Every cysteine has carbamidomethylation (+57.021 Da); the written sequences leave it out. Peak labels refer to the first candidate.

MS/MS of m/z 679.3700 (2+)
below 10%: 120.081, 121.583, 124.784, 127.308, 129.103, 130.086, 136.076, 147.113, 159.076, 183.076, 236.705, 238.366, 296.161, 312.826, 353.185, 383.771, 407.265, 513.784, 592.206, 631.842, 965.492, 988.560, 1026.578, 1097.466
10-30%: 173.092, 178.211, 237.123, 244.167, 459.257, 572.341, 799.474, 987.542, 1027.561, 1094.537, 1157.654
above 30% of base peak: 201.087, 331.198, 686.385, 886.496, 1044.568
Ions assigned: 129.103 y1-H2O+ | 130.086 y1-NH3+ | 147.113 y1+ | 159.076 int GT | 173.092 a2+ | 183.076 b2-H2O+ | 201.087 b2+ | 244.167 y2+ | 296.161 b3-H2O+ | 331.198 y3+ | 353.185 b4-H2O+ | 459.257 y4+ | 513.784 y10-H2O++ | 572.341 y5+ | 686.385 y6+ | 799.474 y7+ | 886.496 y8+ | 987.542 y9+ | 1044.568 y10+ | 1157.654 y11+
Putative peptide: EALGTSLNIQSPK (99%)
Modifications: none | Error: +0.4 ppm | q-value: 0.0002 | Organism: Trichoplusia ni | Observed mass: 1356.725 Da | Stretches of unproven order: E1-A2

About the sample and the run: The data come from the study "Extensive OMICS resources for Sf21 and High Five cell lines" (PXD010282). The study covers Spodoptera frugiperda and Trichoplusia ni. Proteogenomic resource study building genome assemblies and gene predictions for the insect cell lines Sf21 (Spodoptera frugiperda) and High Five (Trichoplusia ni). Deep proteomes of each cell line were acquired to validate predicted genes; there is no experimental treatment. Sample details: strain: High Five; material: cells; extract: tryptic peptides, high pH reversed-phase prefractionated; method: MaxQuant Andromeda peak list, HCD FTMS. The proteins were cleaved with trypsin. Where isotope peaks gave a fragment's charge, it was converted to its singly charged m/z.